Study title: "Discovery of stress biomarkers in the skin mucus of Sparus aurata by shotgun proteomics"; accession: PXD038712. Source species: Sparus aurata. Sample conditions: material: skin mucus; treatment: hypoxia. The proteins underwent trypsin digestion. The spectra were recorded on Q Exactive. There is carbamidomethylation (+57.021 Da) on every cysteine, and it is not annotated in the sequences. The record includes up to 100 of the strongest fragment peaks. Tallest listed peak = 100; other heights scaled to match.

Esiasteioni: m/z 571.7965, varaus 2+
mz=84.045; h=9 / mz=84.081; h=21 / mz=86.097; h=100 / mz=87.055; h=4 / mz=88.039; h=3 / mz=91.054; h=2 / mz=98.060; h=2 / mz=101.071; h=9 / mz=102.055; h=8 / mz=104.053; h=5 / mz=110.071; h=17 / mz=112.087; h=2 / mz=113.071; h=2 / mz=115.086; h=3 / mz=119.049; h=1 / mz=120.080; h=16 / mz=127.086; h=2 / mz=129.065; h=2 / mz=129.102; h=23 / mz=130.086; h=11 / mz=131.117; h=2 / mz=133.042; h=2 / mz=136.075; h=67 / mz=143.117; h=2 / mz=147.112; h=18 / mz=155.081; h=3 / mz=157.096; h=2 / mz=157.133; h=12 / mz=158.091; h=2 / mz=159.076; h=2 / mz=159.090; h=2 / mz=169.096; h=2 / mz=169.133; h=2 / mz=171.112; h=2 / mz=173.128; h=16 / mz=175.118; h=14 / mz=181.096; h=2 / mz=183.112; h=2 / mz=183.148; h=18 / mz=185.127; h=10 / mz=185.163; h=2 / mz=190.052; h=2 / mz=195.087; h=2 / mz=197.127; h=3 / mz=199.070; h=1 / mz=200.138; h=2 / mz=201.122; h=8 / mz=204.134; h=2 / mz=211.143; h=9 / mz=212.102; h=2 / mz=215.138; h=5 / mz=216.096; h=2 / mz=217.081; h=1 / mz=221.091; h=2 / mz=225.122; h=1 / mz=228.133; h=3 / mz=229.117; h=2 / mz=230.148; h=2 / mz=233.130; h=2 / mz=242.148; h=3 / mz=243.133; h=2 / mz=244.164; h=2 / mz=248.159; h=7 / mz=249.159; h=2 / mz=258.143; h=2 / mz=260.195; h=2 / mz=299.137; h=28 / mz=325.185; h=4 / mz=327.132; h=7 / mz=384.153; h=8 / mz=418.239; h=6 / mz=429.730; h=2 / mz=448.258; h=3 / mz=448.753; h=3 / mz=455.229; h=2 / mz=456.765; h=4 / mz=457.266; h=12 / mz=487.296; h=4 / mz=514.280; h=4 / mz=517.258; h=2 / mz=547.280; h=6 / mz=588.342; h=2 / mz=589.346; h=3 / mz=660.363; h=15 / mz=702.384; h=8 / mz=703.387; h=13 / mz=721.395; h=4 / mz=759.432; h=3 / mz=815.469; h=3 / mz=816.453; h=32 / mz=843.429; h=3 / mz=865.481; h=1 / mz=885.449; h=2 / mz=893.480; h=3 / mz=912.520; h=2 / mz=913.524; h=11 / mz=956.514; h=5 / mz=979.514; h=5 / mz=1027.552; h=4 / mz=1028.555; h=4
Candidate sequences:
#1 YYGVLESGVR (prob. 99%)
Modifications: none | Chemical formula: C52H79N13O16 | Calculated mass: 1141.5768 Da | Bonds covered: 7 of 9 | Protein: AIG1-type G domain-containing protein (A0A671XGK3) | Protein positions: 244-253 | Observed mass: 1141.578 Da | Residues the ladder does not order: S7-V9
Ions assigned: 84.045 -> imm(E-H2O) | 86.097 -> imm(L/I) | 102.055 -> imm(E) | 112.087 -> imm(R-NH3) | 129.102 -> GV-CO internal | 136.075 -> imm(Y) | 157.096 -> GV internal | 158.091 -> y1-NH3 | 175.118 -> y1 | 199.070 -> ES-H2O internal | 215.138 -> LE-CO internal | 217.081 -> ES internal | 221.091 -> YG internal | 225.122 -> LE-H2O internal | 243.133 -> LE internal | 299.137 -> a2 | 327.132 -> b2 | 384.153 -> b3 | 418.239 -> y4 | 547.280 -> y5 | 660.363 -> y6 | 759.432 -> y7 | 816.453 -> y8 | 979.514 -> y9